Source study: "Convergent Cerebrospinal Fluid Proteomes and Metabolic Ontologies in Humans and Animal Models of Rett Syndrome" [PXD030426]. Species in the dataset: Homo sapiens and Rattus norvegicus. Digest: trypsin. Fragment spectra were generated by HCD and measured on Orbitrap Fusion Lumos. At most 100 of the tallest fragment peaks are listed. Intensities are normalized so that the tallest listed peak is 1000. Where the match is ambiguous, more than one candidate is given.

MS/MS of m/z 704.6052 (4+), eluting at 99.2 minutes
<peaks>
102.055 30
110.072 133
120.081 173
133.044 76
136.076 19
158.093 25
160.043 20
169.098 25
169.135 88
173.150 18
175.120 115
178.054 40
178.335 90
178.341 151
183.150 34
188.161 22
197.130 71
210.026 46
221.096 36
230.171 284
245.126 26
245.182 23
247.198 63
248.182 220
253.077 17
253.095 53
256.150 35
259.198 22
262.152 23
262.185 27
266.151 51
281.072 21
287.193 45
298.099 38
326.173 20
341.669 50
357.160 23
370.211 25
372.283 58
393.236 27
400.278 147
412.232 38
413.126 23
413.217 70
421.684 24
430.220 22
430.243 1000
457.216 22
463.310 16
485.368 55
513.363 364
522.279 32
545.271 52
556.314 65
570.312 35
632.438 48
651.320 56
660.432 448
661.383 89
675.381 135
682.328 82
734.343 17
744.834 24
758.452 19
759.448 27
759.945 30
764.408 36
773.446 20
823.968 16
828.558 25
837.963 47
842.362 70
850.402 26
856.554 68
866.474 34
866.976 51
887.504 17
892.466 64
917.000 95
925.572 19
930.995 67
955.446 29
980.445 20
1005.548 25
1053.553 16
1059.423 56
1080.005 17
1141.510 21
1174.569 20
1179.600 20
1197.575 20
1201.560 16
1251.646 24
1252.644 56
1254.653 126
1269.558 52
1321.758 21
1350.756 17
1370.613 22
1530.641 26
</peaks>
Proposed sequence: [TMT6plex]-GLLFPVC[Carbamidomethyl]TPLPVEGELC[Carbamidomethyl]HDPASR and a sodium ion in place of a proton (+21.982 Da), position not fixed by the fragments
P(correct): 0.90
Next best: none close
Source protein: Dickkopf-related protein 3 (DKK3, Q9UBP4) | Residues: 225-247 | Taxon: Homo sapiens | Measured neutral mass: 2814.392 Da
Assignments: 175.120 [y1 +R], 262.152 [y2 +S], 430.243 [y4 +PA], 545.271 [y5 +D], 682.328 [y6 +H], 341.669 [y6^2], 842.362 [y7 +C[Carbamidomethyl]], 421.684 [y7^2], 955.446 [y8 +L], 1141.510 [y10 +GE], 744.834 [y13^2 +PVE[Cation:Na]], 980.445 [y17^2], 287.193 [b1 +[TMT6plex]-G], 400.278 [b2 +L], 513.363 [b3 +L], 660.432 [b4 +F], 856.554 [b6 +PV], 158.093 [y1-NH3], 245.126 [y2-NH3], 412.232 [y4-H2O], 413.217 [y4-NH3], 259.198 [a1], 372.283 [a2], 485.368 [a3], 632.438 [a4], 828.558 [a6], 169.098 [int PA], 169.135 [int PV-CO], 197.130 [int PV], 253.095 [int HD], 298.099 [int C[Carbamidomethyl]H], 357.160 [int PVC[Carbamidomethyl]], 413.126 [int C[Carbamidomethyl]HD], 102.055 [immonium E], 110.072 [immonium H], 120.081 [immonium F], 133.044 [immonium C(cam)], 230.171 [whole tag]